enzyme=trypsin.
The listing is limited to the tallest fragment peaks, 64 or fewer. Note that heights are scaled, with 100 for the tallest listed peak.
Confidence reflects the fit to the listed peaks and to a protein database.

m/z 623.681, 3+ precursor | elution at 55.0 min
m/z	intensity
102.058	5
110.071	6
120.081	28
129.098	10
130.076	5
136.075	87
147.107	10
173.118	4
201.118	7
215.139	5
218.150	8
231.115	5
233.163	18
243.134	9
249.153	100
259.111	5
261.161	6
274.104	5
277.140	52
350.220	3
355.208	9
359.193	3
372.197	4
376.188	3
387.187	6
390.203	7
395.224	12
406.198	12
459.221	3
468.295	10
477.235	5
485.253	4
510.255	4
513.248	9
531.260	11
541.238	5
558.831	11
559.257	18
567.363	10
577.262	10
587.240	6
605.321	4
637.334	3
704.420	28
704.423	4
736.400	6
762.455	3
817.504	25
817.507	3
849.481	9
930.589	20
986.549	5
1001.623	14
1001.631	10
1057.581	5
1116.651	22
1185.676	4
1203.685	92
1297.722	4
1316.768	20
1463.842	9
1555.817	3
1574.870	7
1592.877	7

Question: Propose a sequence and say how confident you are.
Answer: YLEFISDAIIHVLHAK
How sure: firm, 99%

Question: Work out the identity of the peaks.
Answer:
110.071  Imm-H
120.081  Imm-F
136.075  Imm-Y
215.139  internal-LE-28
218.150  y2
233.163  internal-FI-28
243.134  internal-LE
261.161  internal-FI
274.104  internal-SDA
350.220  internal-IHV
355.208  y3
387.187  internal-ISDA
390.203  internal-LEF
406.198  b3
468.295  y4
477.235  internal-EFIS
558.831  y10^2
567.363  y5
704.420  y6
817.504  y7
930.589  y8
1001.623  y9
1116.651  y10
1185.676  y11-18
1203.685  y11
1316.768  y12
1463.842  y13
1574.870  y14-18
1592.877  y14